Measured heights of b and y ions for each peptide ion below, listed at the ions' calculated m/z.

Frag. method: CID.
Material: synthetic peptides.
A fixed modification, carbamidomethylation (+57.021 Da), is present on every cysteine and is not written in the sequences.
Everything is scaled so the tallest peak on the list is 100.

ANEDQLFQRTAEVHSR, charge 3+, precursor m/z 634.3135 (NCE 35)
1102.528 [1] [b9]
946.427 [3] [b8]
915.448 [4] [y15^2]
863.911 [3] [b15^2]
858.427 [100] [y14^2]
820.395 [7] [b14^2]
818.368 [3] [b7]
799.406 [7] [y7]
793.905 [70] [y13^2]
751.865 [3] [b13^2]
736.392 [46] [y12^2]
702.331 [10] [b12^2]
698.358 [9] [y6]
672.363 [39] [y11^2]
671.299 [4] [b6]
627.321 [25] [y5]
615.821 [84] [y10^2]
602.291 [11] [b10^2]
558.215 [4] [b5]
551.767 [5] [b9^2]
542.286 [40] [y9^2]
498.278 [15] [y4]
478.257 [14] [y8^2]
430.157 [4] [b4]
400.206 [3] [y7^2]
399.210 [10] [y3]
315.130 [3] [b3]
262.151 [3] [y2]
249.643 [2] [y4^2]
186.087 [3] [b2]

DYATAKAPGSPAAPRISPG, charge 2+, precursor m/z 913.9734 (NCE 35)
1376.765 [2] [y15]
1305.727 [6] [y14]
1201.585 [3] [b13]
1177.632 [36] [y13]
1106.595 [100] [y12]
1009.543 [5] [y11]
962.458 [2] [b10]
952.521 [3] [y10]
876.457 [1] [b18^2]
865.489 [15] [y9]
856.460 [21] [y18^2]
827.931 [6] [b17^2]
818.404 [1] [b8]
784.415 [3] [b16^2]
774.928 [3] [y17^2]
739.410 [2] [y16^2]
727.873 [2] [b15^2]
721.352 [31] [b7]
697.399 [3] [y7]
688.886 [1] [y15^2]
653.367 [3] [y14^2]
650.314 [2] [b6]
626.362 [9] [y6]
553.801 [1] [y12^2]
522.219 [6] [b5]
505.275 [4] [y11^2]
476.764 [1] [y10^2]
451.182 [3] [b4]
433.248 [5] [y9^2]
350.135 [2] [b3]
279.098 [1] [b2]

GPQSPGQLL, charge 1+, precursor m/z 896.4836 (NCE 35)
839.462 [2] [y8]
765.389 [54] [b8]
742.409 [3] [y7]
652.305 [30] [b7]
614.351 [31] [y6]
527.319 [100] [y5]
524.246 [2] [b6]
467.225 [2] [b5]
370.172 [4] [b4]
283.140 [11] [b3]

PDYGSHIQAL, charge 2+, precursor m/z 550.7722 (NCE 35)
1003.484 [8] [y9]
969.442 [8] [b9]
898.405 [25] [b8]
888.457 [26] [y8]
770.347 [32] [b7]
725.394 [10] [y7]
668.373 [4] [y6]
657.263 [18] [b6]
581.341 [8] [y5]
520.204 [4] [b5]
502.246 [3] [y9^2]
485.225 [100] [b9^2]
449.706 [80] [b8^2]
444.282 [7] [y4]
433.172 [2] [b4]
385.677 [5] [b7^2]
376.150 [5] [b3]
331.198 [7] [y3]
329.135 [2] [b6^2]
213.087 [17] [b2]
203.139 [10] [y2]

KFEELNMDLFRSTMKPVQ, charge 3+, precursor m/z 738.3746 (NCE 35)
1742.824 [3] [b14]
1206.666 [2] [y10]
1120.534 [2] [b9]
1093.582 [1] [y9]
1043.011 [100] [y17^2]
1034.024 [68] [b17^2]
1007.450 [17] [b8]
984.490 [16] [b16^2]
969.477 [49] [y16^2]
946.514 [2] [y8]
935.963 [62] [b15^2]
904.955 [21] [y15^2]
892.423 [6] [b7]
871.916 [15] [b14^2]
840.434 [28] [y14^2]
806.395 [2] [b13^2]
790.413 [5] [y7]
783.892 [18] [y13^2]
761.383 [2] [b6]
755.872 [3] [b12^2]
726.871 [29] [y12^2]
712.356 [12] [b11^2]
703.381 [11] [y6]
661.350 [10] [y11^2]
647.340 [12] [b5]
634.305 [5] [b10^2]
603.837 [36] [y10^2]
602.333 [4] [y5]
560.771 [4] [b9^2]
547.295 [2] [y9^2]
534.256 [4] [b4]
504.229 [4] [b8^2]
473.761 [2] [y8^2]
471.293 [5] [y4]
446.715 [1] [b7^2]
405.213 [3] [b3]
343.198 [12] [y3]
276.171 [5] [b2]

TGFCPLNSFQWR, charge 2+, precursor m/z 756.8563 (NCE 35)
1338.594 [3] [b11]
1207.568 [9] [y9]
1152.514 [3] [b10]
1047.537 [100] [y8]
1024.456 [2] [b9]
950.484 [4] [y7]
877.387 [2] [b8]
837.400 [18] [y6]
790.355 [3] [b7]
723.357 [20] [y5]
706.332 [2] [y11^2]
677.822 [7] [y10^2]
676.312 [7] [b6]
636.325 [11] [y4]
604.287 [46] [y9^2]
563.228 [1] [b5]
524.272 [5] [y8^2]
489.257 [9] [y3]
466.175 [16] [b4]
361.198 [8] [y2]
306.145 [7] [b3]